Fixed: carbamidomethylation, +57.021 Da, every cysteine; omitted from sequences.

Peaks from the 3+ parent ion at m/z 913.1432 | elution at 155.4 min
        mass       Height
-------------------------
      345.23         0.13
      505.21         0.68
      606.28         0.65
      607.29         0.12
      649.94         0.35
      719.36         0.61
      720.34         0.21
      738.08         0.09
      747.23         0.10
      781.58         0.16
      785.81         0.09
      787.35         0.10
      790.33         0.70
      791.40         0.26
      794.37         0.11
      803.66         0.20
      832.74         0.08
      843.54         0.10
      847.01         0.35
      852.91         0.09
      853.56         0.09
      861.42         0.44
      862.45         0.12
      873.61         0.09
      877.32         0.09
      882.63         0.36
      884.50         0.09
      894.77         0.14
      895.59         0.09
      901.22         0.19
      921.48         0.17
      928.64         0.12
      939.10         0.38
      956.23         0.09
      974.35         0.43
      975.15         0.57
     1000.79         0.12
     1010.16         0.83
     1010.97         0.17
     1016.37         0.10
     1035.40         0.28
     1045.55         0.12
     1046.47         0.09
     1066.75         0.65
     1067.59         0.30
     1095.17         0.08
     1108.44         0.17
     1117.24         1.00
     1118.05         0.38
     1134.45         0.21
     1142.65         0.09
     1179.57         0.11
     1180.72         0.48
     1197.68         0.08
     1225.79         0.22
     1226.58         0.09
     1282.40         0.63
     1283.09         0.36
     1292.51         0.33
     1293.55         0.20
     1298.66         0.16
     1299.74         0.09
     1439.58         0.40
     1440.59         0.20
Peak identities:
345.23	y3 +GIR
505.21	y4 +C
606.28	y5 +T
719.36	y6 +I
790.33	y7 +A
861.42	y8 +A
1045.55	y10 +AL
1298.66	y13 +PGV
649.94	y13^2+
1180.72	y23^2+
1016.37	b10
1179.57	b11 +Y
1292.51	b12 +I
1439.58	b13 +F
847.01	b16^2+ +PGV
882.63	b17^2+ +A
939.10	b18^2+ +L
1010.16	b20^2+ +AA
1066.75	b21^2+ +I
1117.24	b22^2+ +T
1225.79	b24^2+ +CG
1282.40	b25^2+ +I
873.61	b17-H2O^2+
974.35	y9 or b19^2+
607.29	y5 M+1
791.40	y7 M+1
862.45	y8 M+1
1046.47	y10 M+1
1293.55	b12 M+1
1299.74	y13 M+1
1440.59	b13 M+1
Proposed sequence: TLYPGQGNNAYIFPGVALAAITCGIR (99%)
Modifications: only the fixed ones
Theoretical neutral mass: 2736.4058 Da
Mass error: +0.7 ppm
Explained intensity: 68%
Precursor neutral mass: 2736.408 Da
Order taken from the database: T1-Y3, P4-A10, P14-V16

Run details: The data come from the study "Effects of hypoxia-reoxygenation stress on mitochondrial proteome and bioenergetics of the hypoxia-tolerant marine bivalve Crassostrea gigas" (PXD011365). The sample derives from Magallana gigas. Recorded for this sample: material: gill mitochondria; extract: phosphoprotein-enriched mitochondrial proteins. Digestion was done with trypsin. Fragmentation technique: CID. Fragment m/z values are accurate only to about 0.5.